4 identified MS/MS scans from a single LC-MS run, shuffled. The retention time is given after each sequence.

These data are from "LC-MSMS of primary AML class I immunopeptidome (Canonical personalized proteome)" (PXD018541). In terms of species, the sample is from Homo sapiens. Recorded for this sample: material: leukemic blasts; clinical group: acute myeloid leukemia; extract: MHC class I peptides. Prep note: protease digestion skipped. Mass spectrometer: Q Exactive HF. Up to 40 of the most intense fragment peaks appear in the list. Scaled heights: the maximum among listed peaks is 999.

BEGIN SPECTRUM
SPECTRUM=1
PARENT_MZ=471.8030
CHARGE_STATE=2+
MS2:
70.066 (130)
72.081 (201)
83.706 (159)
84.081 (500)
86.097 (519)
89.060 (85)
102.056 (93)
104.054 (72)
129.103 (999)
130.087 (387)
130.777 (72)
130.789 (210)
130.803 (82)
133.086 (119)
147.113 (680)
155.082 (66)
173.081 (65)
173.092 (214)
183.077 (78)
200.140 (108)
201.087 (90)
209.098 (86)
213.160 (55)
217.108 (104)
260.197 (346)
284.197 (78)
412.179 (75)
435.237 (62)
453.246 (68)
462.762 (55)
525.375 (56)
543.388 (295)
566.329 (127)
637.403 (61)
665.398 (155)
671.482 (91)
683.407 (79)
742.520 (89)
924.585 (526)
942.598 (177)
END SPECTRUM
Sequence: EAAKALVLK (0.99)
Peak assignments: 72.08 imm. V, 84.08 imm. K-NH3, 86.10 imm. L/I, 102.06 a1, 129.10 y1-H2O, 130.09 y1-NH3, 147.11 y1, 173.09 a2, 183.08 b2-H2O, 200.14 internal AK, 201.09 b2, 213.16 internal LV, 260.20 y2, 284.20 internal ALV, 453.25 b5-H2O, 543.39 y5, 566.33 b6-H2O, 665.40 b7-H2O, 671.48 y6, 683.41 b7, 742.52 y7, 942.60 precursor
RT (min): 36.0

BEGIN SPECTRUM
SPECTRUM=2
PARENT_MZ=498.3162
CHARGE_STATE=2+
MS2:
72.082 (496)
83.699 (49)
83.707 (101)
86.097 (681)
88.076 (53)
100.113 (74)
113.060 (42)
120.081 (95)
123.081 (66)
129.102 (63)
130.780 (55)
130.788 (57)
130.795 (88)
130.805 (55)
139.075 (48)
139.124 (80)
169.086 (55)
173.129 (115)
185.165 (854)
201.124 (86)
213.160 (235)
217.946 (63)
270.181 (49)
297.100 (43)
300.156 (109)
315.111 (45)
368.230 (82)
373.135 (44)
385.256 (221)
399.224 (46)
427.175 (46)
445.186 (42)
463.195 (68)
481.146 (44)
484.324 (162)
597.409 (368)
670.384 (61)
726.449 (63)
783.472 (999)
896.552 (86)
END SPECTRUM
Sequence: VLGELVPRL (0.99)
Peak assignments: 72.08 imm. V, 86.10 imm. L/I, 185.17 a2, 213.16 b2, 270.18 b3, 300.16 internal LGE, 368.23 y3-NH3, 385.26 y3, 399.22 b4, 484.32 y4, 597.41 y5, 726.45 y6, 783.47 y7, 896.55 y8
RT (min): 87.9

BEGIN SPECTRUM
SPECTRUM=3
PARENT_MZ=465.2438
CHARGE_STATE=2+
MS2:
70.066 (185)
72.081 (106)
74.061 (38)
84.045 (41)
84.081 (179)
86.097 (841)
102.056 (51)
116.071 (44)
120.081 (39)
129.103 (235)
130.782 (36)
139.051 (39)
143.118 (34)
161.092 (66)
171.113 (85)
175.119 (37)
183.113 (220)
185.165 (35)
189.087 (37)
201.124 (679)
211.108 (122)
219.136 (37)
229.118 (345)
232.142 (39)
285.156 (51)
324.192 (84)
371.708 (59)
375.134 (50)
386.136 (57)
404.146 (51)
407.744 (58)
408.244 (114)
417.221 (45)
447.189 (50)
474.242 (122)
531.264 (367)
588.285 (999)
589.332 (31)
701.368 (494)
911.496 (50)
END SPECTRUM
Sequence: EVLGGGGQGR (0.99)
Peak assignments: 72.08 imm. V, 84.05 imm. E-H2O, 86.10 imm. L/I, 102.06 a1, 143.12 internal LG-CO, 171.11 internal LG, 175.12 y1, 201.12 a2, 211.11 b2-H2O, 229.12 b2, 232.14 y2, 285.16 internal LGGG, 324.19 b3-H2O, 417.22 y4, 474.24 y5, 531.26 y6, 588.29 y7, 701.37 y8
RT (min): 18.9

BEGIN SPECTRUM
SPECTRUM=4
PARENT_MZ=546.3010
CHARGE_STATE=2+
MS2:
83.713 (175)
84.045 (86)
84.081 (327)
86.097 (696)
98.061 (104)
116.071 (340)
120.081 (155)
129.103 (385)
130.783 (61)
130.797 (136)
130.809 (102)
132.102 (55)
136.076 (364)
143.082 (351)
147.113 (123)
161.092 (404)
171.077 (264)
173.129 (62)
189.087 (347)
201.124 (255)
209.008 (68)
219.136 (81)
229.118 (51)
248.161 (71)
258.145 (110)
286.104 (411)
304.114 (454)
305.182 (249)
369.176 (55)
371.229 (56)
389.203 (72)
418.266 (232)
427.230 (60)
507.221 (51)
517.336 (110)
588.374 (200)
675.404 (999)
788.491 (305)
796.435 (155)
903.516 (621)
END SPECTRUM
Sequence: STDISAVLGTK (0.99)
Peak assignments: 84.08 imm. K-NH3, 86.10 imm. L/I, 129.10 y1-H2O, 147.11 y1, 161.09 a2, 171.08 b2-H2O, 173.13 internal IS-CO, 189.09 b2, 201.12 internal IS, 229.12 internal DI, 248.16 y2, 258.15 internal SAV, 286.10 b3-H2O, 304.11 b3, 305.18 y3, 371.23 internal ISAV, 418.27 y4, 517.34 y5, 588.37 y6, 675.40 y7, 788.49 y8, 903.52 y9
RT (min): 61.8